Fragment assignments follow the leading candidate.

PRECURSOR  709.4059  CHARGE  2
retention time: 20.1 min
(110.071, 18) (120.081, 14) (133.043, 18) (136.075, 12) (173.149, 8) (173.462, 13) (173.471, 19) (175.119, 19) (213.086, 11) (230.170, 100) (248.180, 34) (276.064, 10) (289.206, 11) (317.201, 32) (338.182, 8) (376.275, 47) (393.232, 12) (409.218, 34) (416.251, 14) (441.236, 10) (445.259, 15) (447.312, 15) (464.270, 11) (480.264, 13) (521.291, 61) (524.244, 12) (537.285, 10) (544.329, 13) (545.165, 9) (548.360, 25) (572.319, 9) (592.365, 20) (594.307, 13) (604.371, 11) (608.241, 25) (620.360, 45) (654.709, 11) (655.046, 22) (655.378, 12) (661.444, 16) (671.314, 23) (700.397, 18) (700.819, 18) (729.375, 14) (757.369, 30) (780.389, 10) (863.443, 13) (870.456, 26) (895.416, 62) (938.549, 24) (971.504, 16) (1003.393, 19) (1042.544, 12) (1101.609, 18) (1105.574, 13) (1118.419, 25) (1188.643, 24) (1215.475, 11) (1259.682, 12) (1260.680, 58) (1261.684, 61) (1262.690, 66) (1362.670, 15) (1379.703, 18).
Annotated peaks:
  376.28 y1 +K[TMT6plex]
  447.31 y2 +A
  548.36 y3 +T
  661.44 y4 +L
  938.55 y7 +GGY
  1101.61 y8 +Y
  317.20 b1 +[TMT6plex]-S
  480.26 b2 +Y
  537.29 b3 +G
  594.31 b4 +G
  757.37 b5 +Y
  870.46 b6 +L
  971.50 b7 +T
  1042.54 b8 +A
  289.21 a1
  729.38 a5
  700.40 prec-H2O++
  136.08 imm Y
  230.17 whole tag
Candidates:
- [TMT6plex]-SYGGYLTAK[TMT6plex], 0.99
PTMs: a TMT 6/10/11-plex tag on the N-terminus and a TMT 6/10/11-plex tag on K9
Chemical formula: C60[13C]8H106N12[15N]2O18
Calculated mass: 1416.8019 Da
Mass error: -3.3 ppm
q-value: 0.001
From protein: Probable dipeptidyl-aminopeptidase B (CTHT_0021920, G0S3Y9)
Protein's organism: Chaetomium thermophilum
Observed mass: 1416.797 Da

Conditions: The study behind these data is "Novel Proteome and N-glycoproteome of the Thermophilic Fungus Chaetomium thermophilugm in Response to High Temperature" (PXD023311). The sample was taken from Thermochaetoides thermophila. Sample conditions: strain: CGMCC 3.17990; material: mycelium; medium: CCM medium; time: 3 days growth; temperature: 30, 50 and 55 °C mixed in one TMT set; fraction: 1. Peptides were produced with trypsin as the protease. Instrument: Q Exactive Plus, HCD.